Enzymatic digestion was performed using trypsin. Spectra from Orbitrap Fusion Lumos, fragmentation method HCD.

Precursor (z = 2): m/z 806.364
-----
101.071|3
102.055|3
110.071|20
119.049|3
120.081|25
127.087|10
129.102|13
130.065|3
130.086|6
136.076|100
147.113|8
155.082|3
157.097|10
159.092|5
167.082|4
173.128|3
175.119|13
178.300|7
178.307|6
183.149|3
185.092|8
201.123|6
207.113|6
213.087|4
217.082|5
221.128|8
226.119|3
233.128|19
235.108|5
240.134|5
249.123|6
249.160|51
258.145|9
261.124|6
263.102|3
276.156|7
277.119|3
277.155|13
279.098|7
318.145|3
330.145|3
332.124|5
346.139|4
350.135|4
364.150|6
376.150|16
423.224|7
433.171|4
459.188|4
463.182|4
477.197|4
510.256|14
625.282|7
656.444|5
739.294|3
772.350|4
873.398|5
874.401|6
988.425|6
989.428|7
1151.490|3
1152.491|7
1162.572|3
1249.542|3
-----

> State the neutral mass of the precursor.
With 1.00728 as the proton mass, (m/z − 1.00728) × 2 = 1610.713 Da.

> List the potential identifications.
YLSPYDTFDSFEK
Chance of being right: 99%

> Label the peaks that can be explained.
y1: 147.113
y2: 276.156
y3: 423.224
y4: 510.256
y5: 625.282
y6: 772.350
y7: 873.398
y8: 988.425
y9: 1151.490
b2: 277.155
y1-H2O: 129.102
y1-NH3: 130.086
y2-H2O: 258.145
a2: 249.160
int. SP-CO: 157.097
int. SP-H2O: 167.082
int. LS-CO: 173.128
int. SP: 185.092
int. LS: 201.123
int. SF-CO: 207.113
int. DT: 217.082
int. TF-CO: 221.128
int. PY-CO: 233.128
int. SF: 235.108
int. TF: 249.123
int. PY: 261.124
int. FD: 263.102
int. FE: 277.119
int. YD: 279.098
int. FDS-H2O: 332.124
int. DTF-H2O: 346.139
int. FDS: 350.135
int. DTF: 364.150
int. PYD: 376.150
int. SPYD: 463.182
int. PYDT: 477.197
int. PYDTFD: 739.294
imm E: 102.055
imm F: 120.081
imm Y: 136.076
y8 isotope: 989.428

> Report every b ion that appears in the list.
b2.

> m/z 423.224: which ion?
The ion y3 gives the peak at m/z 423.224; it corresponds to the last 3 residues (FEK), charge 1+.

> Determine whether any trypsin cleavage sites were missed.
Missed cleavages: none.

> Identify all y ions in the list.
y1, y2, y3, y4, y5, y6, y7, y8 and y9.